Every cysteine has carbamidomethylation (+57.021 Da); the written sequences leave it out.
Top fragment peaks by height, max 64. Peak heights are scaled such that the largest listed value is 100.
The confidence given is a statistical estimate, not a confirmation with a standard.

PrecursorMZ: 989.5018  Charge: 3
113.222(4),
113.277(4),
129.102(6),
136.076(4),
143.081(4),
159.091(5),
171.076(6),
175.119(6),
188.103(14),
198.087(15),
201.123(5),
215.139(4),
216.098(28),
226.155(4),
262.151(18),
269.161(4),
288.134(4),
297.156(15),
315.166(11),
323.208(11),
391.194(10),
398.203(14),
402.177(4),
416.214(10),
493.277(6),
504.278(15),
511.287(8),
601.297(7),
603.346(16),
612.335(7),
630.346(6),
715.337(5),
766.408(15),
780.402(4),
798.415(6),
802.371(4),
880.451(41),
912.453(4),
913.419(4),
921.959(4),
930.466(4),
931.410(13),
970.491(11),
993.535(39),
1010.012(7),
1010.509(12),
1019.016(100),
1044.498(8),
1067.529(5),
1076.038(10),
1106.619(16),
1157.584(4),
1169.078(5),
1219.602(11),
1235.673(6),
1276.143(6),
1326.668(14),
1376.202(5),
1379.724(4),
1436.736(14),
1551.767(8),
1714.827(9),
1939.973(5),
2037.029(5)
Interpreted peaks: imm. Y (136.08); imm. W (159.09); y1 (175.12); a2 (188.10); b2-H2O (198.09); int TV (201.12); int TL (215.14); b2 (216.10); int PK (226.16); y2 (262.15); int TW (288.13); b3-H2O (297.16); b3 (315.17); int PPK (323.21); y3 (391.19); b4-H2O (398.20); int TWN (402.18); b4 (416.21); y4 (504.28); b5-H2O (511.29); int PPKYD (601.30); y5 (603.35); b6-H2O (612.34); b6 (630.35); y6 (766.41); b7-H2O (798.42); y7 (880.45); b8-H2O (912.45); y16^2 (921.96); b8 (930.47); y17^2 (970.49); y8 (993.54); y18-H2O^2 (1010.01); y18-H2O^2 M+1 (1010.51); y18^2 (1019.02); y19-NH3^2 (1067.53); y19^2 (1076.04); y9 (1106.62); y20^2 (1169.08); y21^2 (1219.60); y10 (1235.67); y22^2 (1276.14); y23^2 (1326.67); y24^2 (1376.20); y12 (1379.72); y13 (1436.74); y14 (1551.77); y15 (1714.83); y17 (1939.97); y18 (2037.03)
Interpretation: NTVTLTWNPPKYDGGSEIINYVLESR
Assignment confidence: very strong
Mods: none
Monoisotopic mass: 2965.4822 Da
Matched intensity: 89%
Cleavages seen: 23 of 25
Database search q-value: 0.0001
Protein match: Titin (TTN, Q8WZ42)
Position in protein: 17658-17683
Protein's organism: Homo sapiens
Order not shown by the fragments: N1-T2, G15-S16

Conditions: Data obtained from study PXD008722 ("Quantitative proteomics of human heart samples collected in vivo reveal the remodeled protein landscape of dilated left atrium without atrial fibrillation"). Source organism: Homo sapiens. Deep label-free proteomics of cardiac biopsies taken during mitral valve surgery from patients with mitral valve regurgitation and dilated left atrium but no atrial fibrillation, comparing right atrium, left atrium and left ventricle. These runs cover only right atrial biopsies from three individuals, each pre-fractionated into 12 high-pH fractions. Conditions of this sample: material: right atrium biopsy; clinical group: mitral valve regurgitation; fraction: 5. Enzymatic digestion was performed using trypsin. The peptide ions were fragmented by HCD; the mass spectrometer was Q Exactive.